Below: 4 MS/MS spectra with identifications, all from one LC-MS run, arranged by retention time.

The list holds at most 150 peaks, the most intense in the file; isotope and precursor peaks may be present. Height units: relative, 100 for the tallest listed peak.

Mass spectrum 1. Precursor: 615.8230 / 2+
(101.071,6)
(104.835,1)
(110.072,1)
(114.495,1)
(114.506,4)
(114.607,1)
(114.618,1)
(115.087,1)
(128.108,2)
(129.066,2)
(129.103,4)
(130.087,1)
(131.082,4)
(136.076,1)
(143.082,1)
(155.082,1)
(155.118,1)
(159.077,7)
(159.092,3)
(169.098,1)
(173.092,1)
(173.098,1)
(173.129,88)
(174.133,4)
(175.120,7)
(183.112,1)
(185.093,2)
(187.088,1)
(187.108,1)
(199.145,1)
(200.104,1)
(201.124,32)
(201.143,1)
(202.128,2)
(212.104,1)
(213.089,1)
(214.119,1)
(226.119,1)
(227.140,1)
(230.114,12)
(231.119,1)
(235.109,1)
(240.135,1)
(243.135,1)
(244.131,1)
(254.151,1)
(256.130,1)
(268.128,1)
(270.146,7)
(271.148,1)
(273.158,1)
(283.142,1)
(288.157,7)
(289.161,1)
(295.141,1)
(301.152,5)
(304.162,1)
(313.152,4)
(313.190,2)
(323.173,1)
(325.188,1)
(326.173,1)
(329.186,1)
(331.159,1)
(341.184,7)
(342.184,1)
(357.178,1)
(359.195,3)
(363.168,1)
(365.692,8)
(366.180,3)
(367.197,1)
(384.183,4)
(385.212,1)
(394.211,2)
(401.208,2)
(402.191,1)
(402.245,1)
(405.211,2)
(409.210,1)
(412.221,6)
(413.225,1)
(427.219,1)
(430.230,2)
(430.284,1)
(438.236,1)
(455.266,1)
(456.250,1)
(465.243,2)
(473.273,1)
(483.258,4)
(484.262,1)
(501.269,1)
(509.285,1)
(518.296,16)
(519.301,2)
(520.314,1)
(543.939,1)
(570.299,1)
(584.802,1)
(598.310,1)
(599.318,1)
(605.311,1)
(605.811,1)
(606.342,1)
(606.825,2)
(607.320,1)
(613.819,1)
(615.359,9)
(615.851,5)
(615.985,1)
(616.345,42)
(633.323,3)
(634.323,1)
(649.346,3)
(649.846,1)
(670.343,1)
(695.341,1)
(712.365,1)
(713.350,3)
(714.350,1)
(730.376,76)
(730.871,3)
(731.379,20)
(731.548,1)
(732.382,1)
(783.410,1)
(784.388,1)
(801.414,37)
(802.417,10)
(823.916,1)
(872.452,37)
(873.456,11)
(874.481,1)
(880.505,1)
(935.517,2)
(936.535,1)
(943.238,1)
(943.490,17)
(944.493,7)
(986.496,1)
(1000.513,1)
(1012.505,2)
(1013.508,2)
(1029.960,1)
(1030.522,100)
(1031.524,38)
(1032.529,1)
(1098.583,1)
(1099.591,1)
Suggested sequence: TVSAAAPDLTER
Confidence: 0.99
PTMs: none | Molecular formula: C51H87N15O20 | Precursor mass error: +5.1 ppm | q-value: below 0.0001 | Species: Acididesulfobacillus acetoxydans
Peak labels: 115.087 -> internal-AA-CO, 131.082 -> internal-SA-CO, 143.082 -> internal-AA, 159.077 -> internal-SA, 169.098 -> internal-AP, 173.129 -> a(2), 174.133 -> a(2) iso1, 175.120 -> y(1), 183.112 -> b(2)-H2O, 185.093 -> internal-PD-CO, 187.108 -> internal-VS, 201.124 -> b(2), 202.128 -> b(2) iso1, 212.104 -> internal-SAA-H2O, 213.089 -> internal-PD, 214.119 -> internal-AAA, 230.114 -> internal-SAA, 231.119 -> internal-SAA iso1, 240.135 -> internal-AAP, 270.146 -> b(3)-H2O, 271.148 -> b(3)-H2O iso1, 288.157 -> b(3), 289.161 -> b(3) iso1, 301.152 -> internal-SAAA, 304.162 -> y(2), 326.173 -> internal-PDL, 329.186 -> internal-VSAA, 341.184 -> b(4)-H2O, 342.184 -> b(4)-H2O iso1, 357.178 -> y(6)-NH3++, 359.195 -> b(4), 365.692 -> y(6)++, 401.208 -> y(7)++, 405.211 -> y(3), 412.221 -> b(5)-H2O, 413.225 -> b(5)-H2O iso1, 427.219 -> internal-PDLT, 430.230 -> b(5), 473.273 -> a(6), 483.258 -> b(6)-H2O, 484.262 -> b(6)-H2O iso1, 501.269 -> b(6), 518.296 -> y(4), 519.301 -> y(4) iso1, 633.323 -> y(5), 634.323 -> y(5) iso1, 695.341 -> b(8)-H2O, 712.365 -> y(6)-H2O, 713.350 -> b(8), 714.350 -> b(8) iso1, 730.376 -> y(6), 731.379 -> y(6) iso1, 732.382 -> y(6) iso2, 783.410 -> y(7)-H2O, 784.388 -> y(7)-NH3, 801.414 -> y(7), 802.417 -> y(7) iso1, 872.452 -> y(8), 873.456 -> y(8) iso1, 943.490 -> y(9), 944.493 -> y(9) iso1, 1012.505 -> y(10)-H2O, 1013.508 -> y(10)-H2O iso1, 1030.522 -> y(10), 1031.524 -> y(10) iso1, 1032.529 -> y(10) iso2

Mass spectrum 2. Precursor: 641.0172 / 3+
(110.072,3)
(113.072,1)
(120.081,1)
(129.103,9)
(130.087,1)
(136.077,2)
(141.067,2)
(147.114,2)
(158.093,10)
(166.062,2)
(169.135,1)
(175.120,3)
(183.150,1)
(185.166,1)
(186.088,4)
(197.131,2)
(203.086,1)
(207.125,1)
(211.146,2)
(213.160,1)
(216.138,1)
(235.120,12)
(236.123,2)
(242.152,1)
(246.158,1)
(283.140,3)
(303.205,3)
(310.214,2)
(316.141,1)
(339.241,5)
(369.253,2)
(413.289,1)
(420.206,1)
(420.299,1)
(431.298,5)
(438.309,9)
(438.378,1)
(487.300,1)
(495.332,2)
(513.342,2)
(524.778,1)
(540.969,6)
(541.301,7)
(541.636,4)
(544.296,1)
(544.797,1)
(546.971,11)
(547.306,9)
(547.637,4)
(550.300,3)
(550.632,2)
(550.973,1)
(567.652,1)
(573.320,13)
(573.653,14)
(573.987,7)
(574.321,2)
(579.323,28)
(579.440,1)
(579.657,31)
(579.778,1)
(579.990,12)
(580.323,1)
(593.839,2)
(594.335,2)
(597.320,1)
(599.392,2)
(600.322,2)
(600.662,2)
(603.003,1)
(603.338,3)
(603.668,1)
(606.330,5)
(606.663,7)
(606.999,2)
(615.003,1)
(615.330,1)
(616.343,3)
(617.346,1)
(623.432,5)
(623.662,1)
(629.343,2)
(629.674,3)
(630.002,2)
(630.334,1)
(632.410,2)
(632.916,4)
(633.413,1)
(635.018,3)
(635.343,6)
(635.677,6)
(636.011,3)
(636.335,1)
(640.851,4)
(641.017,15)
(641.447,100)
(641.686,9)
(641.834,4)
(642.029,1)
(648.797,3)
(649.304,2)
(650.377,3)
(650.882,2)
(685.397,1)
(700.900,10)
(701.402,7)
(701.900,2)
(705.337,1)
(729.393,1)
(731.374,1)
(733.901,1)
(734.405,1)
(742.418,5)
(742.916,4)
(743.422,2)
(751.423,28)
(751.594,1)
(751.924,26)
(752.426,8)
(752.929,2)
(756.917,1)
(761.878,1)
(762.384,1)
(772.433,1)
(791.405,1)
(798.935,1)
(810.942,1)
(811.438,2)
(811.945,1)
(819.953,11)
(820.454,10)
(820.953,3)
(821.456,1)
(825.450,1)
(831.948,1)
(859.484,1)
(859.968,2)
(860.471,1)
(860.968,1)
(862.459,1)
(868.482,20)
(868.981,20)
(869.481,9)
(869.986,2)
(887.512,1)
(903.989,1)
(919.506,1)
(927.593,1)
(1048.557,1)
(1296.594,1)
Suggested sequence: NAPHTTLVSRLDEVAAAR
Confidence: 0.99
PTMs: none | Molecular formula: C81H137N27O27 | Precursor mass error: +6.3 ppm | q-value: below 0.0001 | Species: Acididesulfobacillus acetoxydans
Peak labels: 110.072 -> imm H, 158.093 -> a(2), 175.120 -> y(1), 186.088 -> b(2), 242.152 -> internal-VAA, 246.158 -> y(2), 283.140 -> b(3), 420.206 -> b(4), 487.300 -> y(5), 544.296 -> y(10)++, 544.797 -> y(10)++ iso1, 546.971 -> y(15)+++, 547.306 -> y(15)+++ iso1, 547.637 -> y(15)+++ iso2, 550.300 -> internal-PHTTL, 579.323 -> y(16)+++, 579.657 -> y(16)+++ iso1, 579.990 -> y(16)+++ iso2, 580.323 -> y(16)+++ iso3, 593.839 -> y(11)++, 594.335 -> y(11)++ iso1, 603.003 -> y(17)+++, 616.343 -> y(6), 617.346 -> y(6) iso1, 635.018 -> precursor-H2O+++, 635.343 -> precursor-NH3+++, 635.677 -> precursor-NH3+++ iso1, 636.011 -> precursor-NH3+++ iso2, 641.017 -> precursor+++, 650.377 -> y(12)++, 650.882 -> y(12)++ iso1, 700.900 -> y(13)++, 701.402 -> y(13)++ iso1, 701.900 -> y(13)++ iso2, 731.374 -> y(7), 742.418 -> y(14)-H2O++, 742.916 -> y(14)-H2O++ iso1, 743.422 -> y(14)-H2O++ iso2, 751.423 -> y(14)++, 751.924 -> y(14)++ iso1, 752.426 -> y(14)++ iso2, 752.929 -> y(14)++ iso3, 810.942 -> y(15)-H2O++, 811.438 -> y(15)-NH3++, 811.945 -> y(15)-NH3++ iso1, 819.953 -> y(15)++, 820.454 -> y(15)++ iso1, 820.953 -> y(15)++ iso2, 821.456 -> y(15)++ iso3, 859.484 -> y(16)-H2O++, 859.968 -> y(16)-NH3++, 860.471 -> y(16)-NH3++ iso1, 860.968 -> y(16)-NH3++ iso2, 868.482 -> y(16)++, 868.981 -> y(16)++ iso1, 869.481 -> y(16)++ iso2, 869.986 -> y(16)++ iso3, 903.989 -> y(17)++

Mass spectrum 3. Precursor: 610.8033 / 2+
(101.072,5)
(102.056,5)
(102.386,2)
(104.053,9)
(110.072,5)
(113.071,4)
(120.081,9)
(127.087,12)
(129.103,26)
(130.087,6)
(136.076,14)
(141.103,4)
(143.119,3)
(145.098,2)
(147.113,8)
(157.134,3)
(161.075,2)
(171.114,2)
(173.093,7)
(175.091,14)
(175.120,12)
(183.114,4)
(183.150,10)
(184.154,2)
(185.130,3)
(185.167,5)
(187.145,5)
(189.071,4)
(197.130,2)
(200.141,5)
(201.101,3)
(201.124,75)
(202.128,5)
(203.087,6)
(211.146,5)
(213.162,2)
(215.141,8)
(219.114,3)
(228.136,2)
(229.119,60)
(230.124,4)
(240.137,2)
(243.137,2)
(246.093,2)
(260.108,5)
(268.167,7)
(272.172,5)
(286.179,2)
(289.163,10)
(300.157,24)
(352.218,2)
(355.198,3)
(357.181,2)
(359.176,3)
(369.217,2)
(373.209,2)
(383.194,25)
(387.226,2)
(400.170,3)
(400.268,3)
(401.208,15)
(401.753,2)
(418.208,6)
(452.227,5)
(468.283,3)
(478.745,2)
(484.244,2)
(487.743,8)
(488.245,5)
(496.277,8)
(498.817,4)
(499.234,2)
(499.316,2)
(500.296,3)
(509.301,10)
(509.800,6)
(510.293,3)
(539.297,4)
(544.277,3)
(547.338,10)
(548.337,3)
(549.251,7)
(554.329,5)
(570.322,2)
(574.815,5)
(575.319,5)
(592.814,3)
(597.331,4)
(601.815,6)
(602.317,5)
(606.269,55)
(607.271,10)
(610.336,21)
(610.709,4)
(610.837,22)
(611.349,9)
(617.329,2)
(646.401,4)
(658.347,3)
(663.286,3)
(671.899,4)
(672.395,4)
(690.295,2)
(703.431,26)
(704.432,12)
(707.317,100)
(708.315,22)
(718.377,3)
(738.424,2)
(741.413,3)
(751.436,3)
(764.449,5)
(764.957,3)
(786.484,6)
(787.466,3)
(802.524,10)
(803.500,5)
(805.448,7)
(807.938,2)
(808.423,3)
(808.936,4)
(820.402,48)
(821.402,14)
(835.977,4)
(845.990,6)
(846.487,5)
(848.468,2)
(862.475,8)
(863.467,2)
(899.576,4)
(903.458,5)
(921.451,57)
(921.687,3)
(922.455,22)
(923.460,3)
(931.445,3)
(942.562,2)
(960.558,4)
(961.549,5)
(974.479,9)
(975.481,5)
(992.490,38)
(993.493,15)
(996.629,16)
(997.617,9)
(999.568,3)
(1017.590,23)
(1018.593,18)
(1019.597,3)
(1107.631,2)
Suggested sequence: DLATLTGMENR
Confidence: 0.99
PTMs: none | Molecular formula: C49H85N15O19S | Precursor mass error: +4.4 ppm | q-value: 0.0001 | Species: Acididesulfobacillus acetoxydans
Peak labels: 102.056 -> imm E, 104.053 -> imm M, 145.098 -> internal-AT-CO, 157.134 -> internal-LA-CO, 161.075 -> internal-GM-CO, 173.093 -> internal-AT, 175.120 -> y(1), 185.130 -> internal-LA, 187.145 -> internal-TL-CO, 189.071 -> internal-GM, 197.130 -> internal-TL-H2O, 201.124 -> a(2), 202.128 -> a(2) iso1, 215.141 -> internal-TL, 229.119 -> b(2), 230.124 -> b(2) iso1, 268.167 -> internal-LAT-H2O, 286.179 -> internal-LAT, 289.163 -> y(2), 300.157 -> b(3), 373.209 -> a(4), 383.194 -> b(4)-H2O, 387.226 -> internal-ATLT, 401.208 -> b(4), 418.208 -> y(3), 452.227 -> y(8)-H2O++, 487.743 -> y(9)-H2O++, 488.245 -> y(9)-H2O++ iso1, 496.277 -> b(5)-H2O, 549.251 -> y(4), 597.331 -> b(6)-H2O, 606.269 -> y(5), 607.271 -> y(5) iso1, 690.295 -> y(6)-NH3, 707.317 -> y(6), 708.315 -> y(6) iso1, 820.402 -> y(7), 821.402 -> y(7) iso1, 921.451 -> y(8), 922.455 -> y(8) iso1, 923.460 -> y(8) iso2, 974.479 -> y(9)-H2O, 975.481 -> y(9)-H2O iso1, 992.490 -> y(9), 993.493 -> y(9) iso1

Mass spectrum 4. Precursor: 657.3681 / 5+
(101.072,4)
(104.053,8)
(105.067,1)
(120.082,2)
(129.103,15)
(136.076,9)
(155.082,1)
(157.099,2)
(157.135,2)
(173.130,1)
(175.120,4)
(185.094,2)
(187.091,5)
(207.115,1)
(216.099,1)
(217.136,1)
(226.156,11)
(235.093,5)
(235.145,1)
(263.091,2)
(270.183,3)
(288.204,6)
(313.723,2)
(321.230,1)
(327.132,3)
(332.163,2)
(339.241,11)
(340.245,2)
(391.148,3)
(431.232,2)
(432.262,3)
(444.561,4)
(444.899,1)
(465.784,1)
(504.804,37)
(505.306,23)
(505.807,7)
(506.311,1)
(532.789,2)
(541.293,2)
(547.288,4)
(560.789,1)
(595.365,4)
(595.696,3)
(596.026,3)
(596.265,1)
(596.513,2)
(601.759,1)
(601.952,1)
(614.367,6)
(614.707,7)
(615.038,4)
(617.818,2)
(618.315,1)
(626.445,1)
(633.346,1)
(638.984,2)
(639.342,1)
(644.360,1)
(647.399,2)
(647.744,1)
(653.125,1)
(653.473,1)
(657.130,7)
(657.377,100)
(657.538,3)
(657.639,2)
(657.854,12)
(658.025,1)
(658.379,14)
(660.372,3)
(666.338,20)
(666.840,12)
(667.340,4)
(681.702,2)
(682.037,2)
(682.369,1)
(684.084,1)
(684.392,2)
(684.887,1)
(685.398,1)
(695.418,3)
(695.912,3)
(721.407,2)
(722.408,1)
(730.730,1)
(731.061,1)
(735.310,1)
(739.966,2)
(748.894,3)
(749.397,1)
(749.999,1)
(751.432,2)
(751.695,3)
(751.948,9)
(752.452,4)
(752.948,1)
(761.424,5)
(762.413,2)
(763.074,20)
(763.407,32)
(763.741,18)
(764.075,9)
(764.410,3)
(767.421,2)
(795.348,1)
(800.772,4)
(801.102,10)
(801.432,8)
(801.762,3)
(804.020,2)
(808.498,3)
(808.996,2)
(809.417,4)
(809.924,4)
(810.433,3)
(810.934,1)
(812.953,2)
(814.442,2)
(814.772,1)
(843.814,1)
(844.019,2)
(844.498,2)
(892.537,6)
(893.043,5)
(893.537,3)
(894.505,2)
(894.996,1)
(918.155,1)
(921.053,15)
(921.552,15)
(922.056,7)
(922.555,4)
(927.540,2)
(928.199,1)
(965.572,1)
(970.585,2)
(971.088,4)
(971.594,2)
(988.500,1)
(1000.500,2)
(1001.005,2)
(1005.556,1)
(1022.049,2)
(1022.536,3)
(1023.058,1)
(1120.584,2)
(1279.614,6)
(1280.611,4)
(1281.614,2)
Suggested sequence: MMQLVNRDLNQVGPAILEINRNHPLIKR
Confidence: 0.90
PTMs: none | Molecular formula: C142H244N46O39S2 | Precursor mass error: +2.3 ppm | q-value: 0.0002 | Species: Acididesulfobacillus acetoxydans
Peak labels: 101.072 -> imm Q, 104.053 -> imm M, 175.120 -> y(1), 235.093 -> a(2), 263.091 -> b(2), 313.723 -> y(5)++, 391.148 -> b(3), 595.365 -> y(15)+++, 595.696 -> y(15)+++ iso1, 596.026 -> y(15)+++ iso2, 614.367 -> y(16)+++, 614.707 -> y(16)+++ iso1, 615.038 -> y(16)+++ iso2, 626.445 -> y(5), 647.399 -> y(17)+++, 695.418 -> y(11)++, 751.948 -> y(12)++, 752.452 -> y(12)++ iso1, 752.948 -> y(12)++ iso2, 808.498 -> y(13)++, 808.996 -> y(13)++ iso1, 844.019 -> y(14)++, 892.537 -> y(15)++, 893.043 -> y(15)++ iso1, 893.537 -> y(15)++ iso2, 921.053 -> y(16)++, 921.552 -> y(16)++ iso1, 922.056 -> y(16)++ iso2, 922.555 -> y(16)++ iso3, 970.585 -> y(17)++, 971.088 -> y(17)++ iso1, 971.594 -> y(17)++ iso2

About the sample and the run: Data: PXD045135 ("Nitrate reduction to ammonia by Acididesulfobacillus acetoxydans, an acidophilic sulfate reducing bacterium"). Material from Acididesulfobacillus acetoxydans was analysed. Conditions of this sample: strain: DSM 29876; material: cells; medium: anoxic basal medium with glycerol and yeast extract; time: mid-exponential phase; treatment: sulfate as electron acceptor (20 mM sulfate). Protein cleavage by trypsin. The instrument was Orbitrap Exploris 480, and the fragmentation method was HCD.